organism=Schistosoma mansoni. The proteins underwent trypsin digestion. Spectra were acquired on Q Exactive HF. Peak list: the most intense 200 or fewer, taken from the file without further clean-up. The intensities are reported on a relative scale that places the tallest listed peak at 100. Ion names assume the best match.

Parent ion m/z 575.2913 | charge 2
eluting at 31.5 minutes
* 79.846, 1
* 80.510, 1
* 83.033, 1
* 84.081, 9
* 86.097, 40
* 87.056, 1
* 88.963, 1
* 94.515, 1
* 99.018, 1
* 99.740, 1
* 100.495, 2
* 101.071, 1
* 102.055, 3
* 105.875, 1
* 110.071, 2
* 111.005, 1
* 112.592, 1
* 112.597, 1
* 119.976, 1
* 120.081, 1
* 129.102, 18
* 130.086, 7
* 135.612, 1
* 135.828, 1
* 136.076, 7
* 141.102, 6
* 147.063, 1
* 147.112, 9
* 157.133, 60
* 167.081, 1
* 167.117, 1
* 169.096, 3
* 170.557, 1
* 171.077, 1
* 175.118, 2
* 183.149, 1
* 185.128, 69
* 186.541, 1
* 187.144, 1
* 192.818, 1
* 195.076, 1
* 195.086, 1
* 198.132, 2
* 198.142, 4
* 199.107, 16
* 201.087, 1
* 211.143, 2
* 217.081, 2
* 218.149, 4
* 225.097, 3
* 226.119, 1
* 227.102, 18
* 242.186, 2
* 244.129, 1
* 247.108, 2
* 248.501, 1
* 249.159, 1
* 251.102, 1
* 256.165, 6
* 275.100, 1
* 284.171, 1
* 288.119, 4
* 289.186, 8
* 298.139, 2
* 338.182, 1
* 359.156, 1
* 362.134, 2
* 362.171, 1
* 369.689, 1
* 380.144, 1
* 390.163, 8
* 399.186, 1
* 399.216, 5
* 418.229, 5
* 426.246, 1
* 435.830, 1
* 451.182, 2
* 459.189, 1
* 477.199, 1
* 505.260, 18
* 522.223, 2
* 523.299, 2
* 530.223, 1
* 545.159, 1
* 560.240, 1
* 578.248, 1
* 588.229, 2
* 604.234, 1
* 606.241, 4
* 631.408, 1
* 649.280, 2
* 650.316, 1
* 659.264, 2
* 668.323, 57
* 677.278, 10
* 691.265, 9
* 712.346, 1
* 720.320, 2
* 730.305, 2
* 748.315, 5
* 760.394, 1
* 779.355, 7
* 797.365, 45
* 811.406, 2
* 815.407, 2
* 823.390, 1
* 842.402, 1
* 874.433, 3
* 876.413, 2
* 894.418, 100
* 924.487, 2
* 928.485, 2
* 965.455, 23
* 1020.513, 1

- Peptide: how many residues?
  Residue count: 11.

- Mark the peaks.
  imm(K-NH3): 84.081
imm(L/I): 86.097
imm(E): 102.055
y1-H2O: 129.102
y1-NH3: 130.086
imm(Y): 136.076
internal AP-CO: 141.102
y1: 147.112
a2: 157.133
b2-H2O: 167.117
internal AP: 169.096
b2: 185.128
internal PE-CO: 199.107
internal EA: 201.087
internal SE: 217.081
y2: 218.149
internal PE: 227.102
y5-H2O^2: 244.129
internal YS: 251.102
b3: 256.165
internal SEA: 288.119
y3: 289.186
internal APE: 298.139
internal SEAA: 359.156
internal EYS-H2O: 362.134
internal EYS: 380.144
internal PEY: 390.163
y7^2: 399.186
y4: 418.229
internal YSEA: 451.182
internal PEYS: 477.199
y5: 505.260
internal PEYSE: 606.241
y6-H2O: 650.316
y6: 668.323
internal PEYSEA: 677.278
y7-H2O: 779.355
y7: 797.365
y8-H2O: 876.413
y8: 894.418
y9: 965.455

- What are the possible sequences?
  ALAPEYSEAAK, probability 0.99

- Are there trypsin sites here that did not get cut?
  No.